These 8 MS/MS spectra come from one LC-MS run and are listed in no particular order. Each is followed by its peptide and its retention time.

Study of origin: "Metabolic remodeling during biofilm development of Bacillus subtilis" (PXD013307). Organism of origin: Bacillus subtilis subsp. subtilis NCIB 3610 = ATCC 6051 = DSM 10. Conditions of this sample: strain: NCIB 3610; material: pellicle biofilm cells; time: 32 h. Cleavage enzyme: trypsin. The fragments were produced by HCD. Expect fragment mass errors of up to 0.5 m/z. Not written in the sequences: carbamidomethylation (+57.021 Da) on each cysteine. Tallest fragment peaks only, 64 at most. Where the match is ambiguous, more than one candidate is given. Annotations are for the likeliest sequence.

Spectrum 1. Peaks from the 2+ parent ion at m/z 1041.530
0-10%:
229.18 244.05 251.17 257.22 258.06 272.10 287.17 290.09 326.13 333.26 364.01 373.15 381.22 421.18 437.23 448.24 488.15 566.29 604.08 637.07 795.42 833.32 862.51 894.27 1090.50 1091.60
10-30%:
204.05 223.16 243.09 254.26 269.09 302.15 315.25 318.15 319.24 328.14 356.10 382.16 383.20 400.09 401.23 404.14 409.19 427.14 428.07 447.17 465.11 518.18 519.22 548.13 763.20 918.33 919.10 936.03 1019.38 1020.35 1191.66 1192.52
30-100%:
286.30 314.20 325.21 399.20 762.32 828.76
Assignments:
204.05	y2 +GK
333.26	y3 +E
404.14	y4 +A
762.32	y8
918.33	y10 +GV
1019.38	y11 +T
1090.50	y12 +A
1191.66	y13 +T
828.76	y17++
257.22	b4
314.20	b5 +G
427.14	b6 +I
409.19	b6-H2O
399.20	a6
763.20	y8 M+1
1020.35	y11 M+1
Best hit: AGGAGIPGFYTATGVGTSIAEGK
Estimated confidence: confident
RT (min): 47.7

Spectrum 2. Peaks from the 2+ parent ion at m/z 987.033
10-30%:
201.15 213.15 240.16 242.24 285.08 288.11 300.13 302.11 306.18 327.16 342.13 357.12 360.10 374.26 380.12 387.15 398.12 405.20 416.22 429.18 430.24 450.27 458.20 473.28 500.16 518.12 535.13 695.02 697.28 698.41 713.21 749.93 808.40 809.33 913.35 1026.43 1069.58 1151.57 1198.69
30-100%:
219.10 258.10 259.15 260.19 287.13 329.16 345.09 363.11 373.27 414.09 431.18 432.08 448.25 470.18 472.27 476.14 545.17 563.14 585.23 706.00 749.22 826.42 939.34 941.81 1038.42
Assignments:
260.19	y2 +LK
373.27	y3 +L
472.27	y4 +V
585.23	y5 +I
698.41	y6 +L
826.42	y7 +Q
1069.58	y9 +QD
1198.69	y10 +E
706.00	y12++ +PD
749.22	y13++ +S
219.10	b2 +AF
306.18	b3 +S
363.11	b4 +G
476.14	b5 +L
563.14	b6 +S
242.24	y2-H2O
808.40	y7-H2O
201.15	b2-H2O
345.09	b4-H2O
458.20	b5-H2O
545.17	b6-H2O
535.13	a6 or y9++
374.26	y3 M+1
473.28	y4 M+1
Best hit: AFSGLSPDEQDQLIVLLK
Estimated confidence: confident
RT (min): 58.0

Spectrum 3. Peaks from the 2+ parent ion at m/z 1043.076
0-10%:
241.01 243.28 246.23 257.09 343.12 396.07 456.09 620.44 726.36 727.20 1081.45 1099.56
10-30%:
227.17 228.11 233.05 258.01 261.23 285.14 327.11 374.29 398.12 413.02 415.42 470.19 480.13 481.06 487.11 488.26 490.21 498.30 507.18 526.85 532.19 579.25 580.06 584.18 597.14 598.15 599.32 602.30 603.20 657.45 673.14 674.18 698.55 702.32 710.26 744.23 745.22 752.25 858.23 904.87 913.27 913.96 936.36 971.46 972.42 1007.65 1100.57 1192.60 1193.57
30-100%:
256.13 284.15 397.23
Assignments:
487.11	y4
602.30	y5 +D
673.14	y6 +A
744.23	y7 +A
971.46	y9 +NI
1099.56	y10 +Q
470.19	y4-NH3
584.18	y5-H2O
1081.45	y10-H2O
233.05	a2
674.18	y6 M+1
745.22	y7 M+1
972.42	y9 M+1
Best hit: LFPWLTVEQNIAADLNLK
Estimated confidence: confident
RT (min): 72.6

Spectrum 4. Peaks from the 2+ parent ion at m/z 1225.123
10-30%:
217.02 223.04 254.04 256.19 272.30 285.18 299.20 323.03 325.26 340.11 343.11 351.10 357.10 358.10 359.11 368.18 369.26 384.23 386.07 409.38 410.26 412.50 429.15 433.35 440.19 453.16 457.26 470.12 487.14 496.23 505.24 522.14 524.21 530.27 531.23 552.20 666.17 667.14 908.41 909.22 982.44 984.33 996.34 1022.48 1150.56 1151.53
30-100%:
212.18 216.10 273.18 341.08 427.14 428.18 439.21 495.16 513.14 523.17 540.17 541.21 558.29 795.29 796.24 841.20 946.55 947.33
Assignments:
439.21	y3 +YEK
552.20	y4 +I
666.17	y5 +N
795.29	y6 +E
908.41	y7 +I
1150.56	y9 +EL
841.20	y14++
946.55	y16++ +PN
216.10	b2 +TN
273.18	b3 +G
386.07	b4 +I
487.14	b5 +T
558.29	b6 +A
256.19	b3-NH3
368.18	b4-H2O
470.12	b5-NH3
540.17	b6-H2O
541.21	b6-NH3
996.34	b10-NH3
358.10	a4
530.27	a6
440.19	y3 M+1
1151.53	y9 M+1
Best hit: TNGITAPNPFSQAELIENIYEK
Estimated confidence: confident
RT (min): 57.7

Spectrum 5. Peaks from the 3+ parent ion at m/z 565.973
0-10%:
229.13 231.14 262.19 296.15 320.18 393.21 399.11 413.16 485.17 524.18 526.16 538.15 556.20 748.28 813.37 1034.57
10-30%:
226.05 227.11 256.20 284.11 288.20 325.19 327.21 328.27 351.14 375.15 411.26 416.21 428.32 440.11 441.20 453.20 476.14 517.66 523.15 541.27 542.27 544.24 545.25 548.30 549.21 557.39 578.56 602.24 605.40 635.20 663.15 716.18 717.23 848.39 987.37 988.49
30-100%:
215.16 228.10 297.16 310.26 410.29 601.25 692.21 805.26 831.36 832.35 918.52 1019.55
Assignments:
288.20	y2 +LR
416.21	y3 +Q
544.24	y4 +Q
601.25	y5 +G
716.18	y6 +D
831.36	y7 +D
987.37	y9 +GV
578.56	y11++ +PA
228.10	b2 +IN
327.21	b3 +V
428.32	b4 +T
541.27	b5 +I
548.30	b11++
813.37	y7-H2O
410.29	b4-H2O
411.26	b4-H2O M+1
602.24	y5 M+1
717.23	y6 M+1
832.35	y7 M+1
Best hit: INVTIPAGVDDGQQLR
Estimated confidence: confident
RT (min): 41.6

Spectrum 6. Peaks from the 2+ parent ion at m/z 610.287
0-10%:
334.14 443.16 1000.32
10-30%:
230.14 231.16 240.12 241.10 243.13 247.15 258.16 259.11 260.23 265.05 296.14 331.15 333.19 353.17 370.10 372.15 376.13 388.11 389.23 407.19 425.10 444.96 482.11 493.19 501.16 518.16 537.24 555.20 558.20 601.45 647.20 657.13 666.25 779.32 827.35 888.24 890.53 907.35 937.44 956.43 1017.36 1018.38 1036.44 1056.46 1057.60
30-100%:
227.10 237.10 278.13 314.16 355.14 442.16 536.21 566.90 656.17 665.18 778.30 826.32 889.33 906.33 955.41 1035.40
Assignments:
333.19	y3 +SVK
493.19	y4 +C
656.17	y5 +Y
826.32	y7 +GI
955.41	y8 +E
1056.46	y9 +T
265.05	b2 +YT
247.15	b2-H2O
376.13	b3-H2O
237.10	a2
601.45	prec-H2O++
657.13	y5 M+1
827.35	y7 M+1
956.43	y8 M+1
1057.60	y9 M+1
Best hit: YTEGIYCSVK
Estimated confidence: confident
RT (min): 27.6

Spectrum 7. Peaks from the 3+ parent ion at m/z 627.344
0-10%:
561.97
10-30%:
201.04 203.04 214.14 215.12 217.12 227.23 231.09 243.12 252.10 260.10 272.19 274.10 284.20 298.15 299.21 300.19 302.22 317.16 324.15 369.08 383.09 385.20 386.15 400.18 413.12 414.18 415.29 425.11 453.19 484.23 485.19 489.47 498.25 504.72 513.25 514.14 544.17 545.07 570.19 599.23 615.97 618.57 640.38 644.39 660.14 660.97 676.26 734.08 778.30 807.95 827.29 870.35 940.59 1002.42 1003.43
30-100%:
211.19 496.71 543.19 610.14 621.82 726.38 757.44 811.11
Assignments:
543.19	y5
644.39	y6 +T
757.44	y7 +L
870.35	y8 +L
726.38	y13++
413.12	b4-NH3
496.71	b9-H2O++
243.12	y2-NH3 or b2-NH3
260.10	y2 or b2
299.21	y3-H2O or b3-H2O
300.19	y3-NH3 or b3-NH3
317.16	y3 or b3
660.14	b6 or y12++
811.11	y15++ or b15++
Best hit: QMGLMVVNHLLTPEGIK
Estimated confidence: confident
RT (min): 52.6

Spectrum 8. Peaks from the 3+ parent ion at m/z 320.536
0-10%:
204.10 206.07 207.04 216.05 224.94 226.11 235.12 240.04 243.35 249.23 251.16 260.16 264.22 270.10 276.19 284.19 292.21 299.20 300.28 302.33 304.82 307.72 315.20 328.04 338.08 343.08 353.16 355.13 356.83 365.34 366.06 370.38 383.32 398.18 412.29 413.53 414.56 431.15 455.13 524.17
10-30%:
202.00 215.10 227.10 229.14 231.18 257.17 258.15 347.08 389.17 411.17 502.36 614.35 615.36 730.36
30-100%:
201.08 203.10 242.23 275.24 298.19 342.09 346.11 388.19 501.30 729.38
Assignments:
275.24	y2 +KK
388.19	y3 +I
501.30	y4 +I
251.16	y4++
614.35	y5 +I
307.72	y5++
729.38	y6 +D
365.34	y6++
231.18	b2 +MV
346.11	b3 +D
257.17	y2-H2O
328.04	b3-H2O
203.10	a2
389.17	y3 M+1
502.36	y4 M+1
615.36	y5 M+1
730.36	y6 M+1
Best hit: MVDIIIKK
Estimated confidence: confident
RT (min): 31.8